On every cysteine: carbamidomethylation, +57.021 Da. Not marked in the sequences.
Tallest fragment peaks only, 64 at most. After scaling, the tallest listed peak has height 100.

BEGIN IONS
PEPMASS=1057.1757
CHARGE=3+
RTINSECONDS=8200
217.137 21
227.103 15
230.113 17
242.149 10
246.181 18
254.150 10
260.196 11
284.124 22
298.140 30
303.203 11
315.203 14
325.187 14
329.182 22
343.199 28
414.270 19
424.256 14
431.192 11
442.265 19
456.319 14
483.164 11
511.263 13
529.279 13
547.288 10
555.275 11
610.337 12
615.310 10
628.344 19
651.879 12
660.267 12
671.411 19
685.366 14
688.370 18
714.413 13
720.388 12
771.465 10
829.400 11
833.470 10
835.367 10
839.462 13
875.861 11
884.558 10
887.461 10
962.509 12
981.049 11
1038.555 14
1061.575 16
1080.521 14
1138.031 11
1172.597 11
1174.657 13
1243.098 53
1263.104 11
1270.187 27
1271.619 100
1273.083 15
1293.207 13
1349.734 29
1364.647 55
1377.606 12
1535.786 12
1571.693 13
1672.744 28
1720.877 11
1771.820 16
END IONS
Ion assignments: int(TAG) = 230.113; int(AGL) = 242.149; y2 = 246.181; b3-18 = 254.150; b4 = 329.182; y3-18 = 343.199; a5 = 414.270; b5-18 = 424.256; b5 = 442.265; y4-18 = 529.279; y4 = 547.288; b6-18 = 610.337; b6 = 628.344; b7 = 685.366; y6 = 835.367; y18^2 = 1080.521; y19^2 = 1138.031; y21^2 = 1243.098; y22-17^2 = 1263.104; y22^2 = 1271.619; y23^2 = 1364.647; y11 = 1377.606; y13 = 1571.693; y14 = 1672.744; y15 = 1771.820
Match: VTAGLWGPLDQFLVTGHENGELCQWDVK (confidence 90%)
PTMs: only the fixed ones
Molecular formula: C143H213N37O43S
Explained intensity: 50%
Source protein: Eukaryotic translation initiation factor 3 subunit I (v1g239264, A7RM20)
Residues: 145-172
Precursor neutral mass: 3168.505 Da
Order not shown by the fragments: V1-G4, P8-L9, Q11-L13, G16-H17, E18-L22, C23-Q24, W25-D26, V27-K28

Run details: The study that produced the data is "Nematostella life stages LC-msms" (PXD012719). The biological material was derived from Nematostella vectensis. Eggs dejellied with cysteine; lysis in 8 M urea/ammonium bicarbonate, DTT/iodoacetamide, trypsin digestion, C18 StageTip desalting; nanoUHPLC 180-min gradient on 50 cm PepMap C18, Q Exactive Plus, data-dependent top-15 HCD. The protease here was trypsin. Fragmentation technique: HCD.